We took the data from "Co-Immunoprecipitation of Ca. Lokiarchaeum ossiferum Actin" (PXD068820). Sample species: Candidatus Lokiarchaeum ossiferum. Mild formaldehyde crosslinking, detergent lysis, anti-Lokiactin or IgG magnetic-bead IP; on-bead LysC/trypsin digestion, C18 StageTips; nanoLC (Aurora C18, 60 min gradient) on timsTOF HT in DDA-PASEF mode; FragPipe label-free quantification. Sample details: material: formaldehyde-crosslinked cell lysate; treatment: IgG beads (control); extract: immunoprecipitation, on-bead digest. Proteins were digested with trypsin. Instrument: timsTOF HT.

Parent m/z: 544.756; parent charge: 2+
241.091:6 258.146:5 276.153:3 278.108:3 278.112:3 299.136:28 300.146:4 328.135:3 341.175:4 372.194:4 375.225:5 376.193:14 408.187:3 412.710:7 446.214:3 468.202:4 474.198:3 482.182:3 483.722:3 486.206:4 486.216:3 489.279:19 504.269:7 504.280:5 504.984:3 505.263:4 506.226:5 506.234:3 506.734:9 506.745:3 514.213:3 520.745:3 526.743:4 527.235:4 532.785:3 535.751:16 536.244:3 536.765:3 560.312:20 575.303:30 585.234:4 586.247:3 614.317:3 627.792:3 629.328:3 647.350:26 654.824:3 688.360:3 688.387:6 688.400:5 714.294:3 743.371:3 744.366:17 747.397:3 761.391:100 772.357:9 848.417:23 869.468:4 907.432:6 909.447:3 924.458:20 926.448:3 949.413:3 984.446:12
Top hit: SH(ox)C(cam)IAEVEK (confidence 0.75) / another sequence or form (confidence 0.25)
Assignments:
276.153 → y2
375.225 → y3
504.269 → y4
575.303 → y5
688.387 → y6
848.417 → y7
241.091 → b2
514.213 → b4
585.234 → b5
714.294 → b6
258.146 → y2-H2O
984.446 → y8-NH3
486.216 → a4
535.751 → parent-H2O²⁺
536.244 → parent-NH3²⁺
474.198 → internal C(cam)IAE